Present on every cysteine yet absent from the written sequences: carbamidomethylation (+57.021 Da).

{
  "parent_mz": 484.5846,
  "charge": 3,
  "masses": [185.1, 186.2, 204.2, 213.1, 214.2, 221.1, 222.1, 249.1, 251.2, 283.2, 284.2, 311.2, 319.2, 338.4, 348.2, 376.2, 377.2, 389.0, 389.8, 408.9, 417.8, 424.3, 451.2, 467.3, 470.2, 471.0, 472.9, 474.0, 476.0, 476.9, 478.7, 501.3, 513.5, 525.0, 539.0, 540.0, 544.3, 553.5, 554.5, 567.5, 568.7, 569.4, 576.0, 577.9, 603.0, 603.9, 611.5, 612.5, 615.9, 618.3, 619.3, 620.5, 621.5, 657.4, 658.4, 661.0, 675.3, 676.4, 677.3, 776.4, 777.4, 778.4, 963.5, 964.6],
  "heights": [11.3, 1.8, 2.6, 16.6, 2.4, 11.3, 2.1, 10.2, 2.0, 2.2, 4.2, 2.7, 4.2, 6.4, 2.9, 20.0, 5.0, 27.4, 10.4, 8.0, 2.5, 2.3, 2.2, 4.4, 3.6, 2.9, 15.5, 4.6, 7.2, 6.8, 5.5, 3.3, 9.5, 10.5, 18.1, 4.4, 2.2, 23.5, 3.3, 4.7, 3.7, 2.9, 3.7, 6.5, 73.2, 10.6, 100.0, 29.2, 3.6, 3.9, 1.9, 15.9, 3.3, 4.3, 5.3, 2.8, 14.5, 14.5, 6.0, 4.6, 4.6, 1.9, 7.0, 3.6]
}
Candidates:
1. LVAASAYTGEIGDGK, probability 0.99
Cleavages seen: 9 of 14
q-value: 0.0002
Neutral mass: 1450.732 Da
Order taken from the database: L1-V2, A4-Y7, G14-K15
Explained peaks: a2 (185.1), y2 (204.2), b2 (213.1), b3 (284.2), y3 (319.2), y4 (376.2), y4 isotope (377.2), y8 2+ (389.0), b9 2+ (417.8), b5-H2O (424.3), b11 2+ (539.0), y13-H2O 2+ (611.5), y6 (618.3), y6 isotope (619.3), y13 2+ (620.5), y7 (675.3), y8 (776.4), b10 (963.5), b10 isotope (964.6)

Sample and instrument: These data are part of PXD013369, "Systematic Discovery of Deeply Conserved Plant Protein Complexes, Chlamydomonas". This one is from Chlamydomonas reinhardtii. The sample: run type: fraction series; strain: UTEX 2337 (cell wall-less); material: whole cells; extract: nuclear extract (CelLytic PN kit); method: size exclusion fractionation (BioSep-SEC-s4000), Orbitrap Fusion; fraction: 27. Cleaved with trypsin. Fragment tolerance: 0.5 m/z.